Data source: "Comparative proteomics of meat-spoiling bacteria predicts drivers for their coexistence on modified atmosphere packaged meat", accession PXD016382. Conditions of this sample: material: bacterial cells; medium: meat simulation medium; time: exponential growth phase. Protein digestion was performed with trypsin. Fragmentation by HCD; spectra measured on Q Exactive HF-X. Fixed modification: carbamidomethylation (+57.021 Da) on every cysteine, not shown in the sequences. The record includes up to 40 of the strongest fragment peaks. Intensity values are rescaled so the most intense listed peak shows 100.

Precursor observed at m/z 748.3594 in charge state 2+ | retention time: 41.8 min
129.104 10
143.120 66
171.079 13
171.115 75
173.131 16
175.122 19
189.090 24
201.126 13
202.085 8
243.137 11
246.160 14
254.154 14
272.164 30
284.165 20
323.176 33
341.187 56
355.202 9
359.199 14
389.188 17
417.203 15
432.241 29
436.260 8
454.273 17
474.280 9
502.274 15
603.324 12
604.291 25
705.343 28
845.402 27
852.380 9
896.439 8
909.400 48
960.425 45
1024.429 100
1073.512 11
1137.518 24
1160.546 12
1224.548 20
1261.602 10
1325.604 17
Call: AVTSIDGM[Oxidation]TGDWAR
Match confidence: 99%
Formula: C62H98N18O23S | Mass error: +18.0 ppm | Share of listed intensity explained: 83% | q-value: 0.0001 | Organism: Brochothrix thermosphacta | Observed mass: 1494.704 Da | Order not shown by the fragments: A1-V2, G10-D11
Identified fragments: {"1024.43": "y9", "171.12": "b2", "143.12": "a2", "341.19": "b4-H2O", "909.40": "y8", "960.43": "y9-CH4SO", "272.16": "b3", "432.24": "y3", "705.34": "y6", "845.40": "y8-CH4SO", "604.29": "y5", "189.09": "TS internal", "1137.52": "y10", "1224.55": "y11", "175.12": "y1", "1325.60": "y12", "454.27": "b5-H2O", "173.13": "VT-CO internal", "417.20": "TSID internal", "359.20": "b4", "246.16": "y2", "254.15": "b3-H2O", "171.08": "TS-H2O internal", "201.13": "VT internal", "1160.55": "y11-CH4SO", "1073.51": "y10-CH4SO", "1261.60": "y12-CH4SO", "852.38": "y7"}